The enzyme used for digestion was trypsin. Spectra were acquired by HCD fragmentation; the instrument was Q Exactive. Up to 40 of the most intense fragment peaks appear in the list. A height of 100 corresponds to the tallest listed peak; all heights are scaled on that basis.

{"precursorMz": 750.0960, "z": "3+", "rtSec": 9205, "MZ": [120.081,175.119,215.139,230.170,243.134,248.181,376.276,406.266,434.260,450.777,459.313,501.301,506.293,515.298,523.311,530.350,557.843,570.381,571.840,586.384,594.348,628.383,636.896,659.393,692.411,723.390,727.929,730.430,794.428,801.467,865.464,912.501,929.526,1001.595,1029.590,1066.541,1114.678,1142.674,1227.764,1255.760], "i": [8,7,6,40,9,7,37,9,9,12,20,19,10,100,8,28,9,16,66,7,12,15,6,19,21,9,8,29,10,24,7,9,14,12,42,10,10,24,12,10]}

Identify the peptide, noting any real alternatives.
  [+229.1629]-RVAGSVTELIQAAEAM[+15.9949]K[+229.1629] [99%]

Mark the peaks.
int. EL-CO (215.139), intact tag (230.170), int. EL (243.134), y1 (376.276), b7++ (450.777), y2-CH4SO (459.313), b8++ (515.298), y2 (523.311), y3-CH4SO (530.350), b9++ (571.840), y3 (594.348), b10++ (628.383), y4-CH4SO (659.393), b11++ (692.411), y4 (723.390), b12++ (727.929), y5-CH4SO (730.430), y5 (794.428), y6-CH4SO (801.467), y6 (865.464), y7-CH4SO (929.526), a8 (1001.595), b8 (1029.590), a9 (1114.678), b9 (1142.674), a10 (1227.764), b10 (1255.760)

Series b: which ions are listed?
b7, b8, b9, b10, b11 and b12.

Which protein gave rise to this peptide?
Talin-1 (TLN1, Q9Y490), residues 2275 to 2291.

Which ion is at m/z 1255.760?
The peak at m/z 1255.760 is assigned to b10, which represents the first 10 residues (RVAGSVTELI), charge 1+.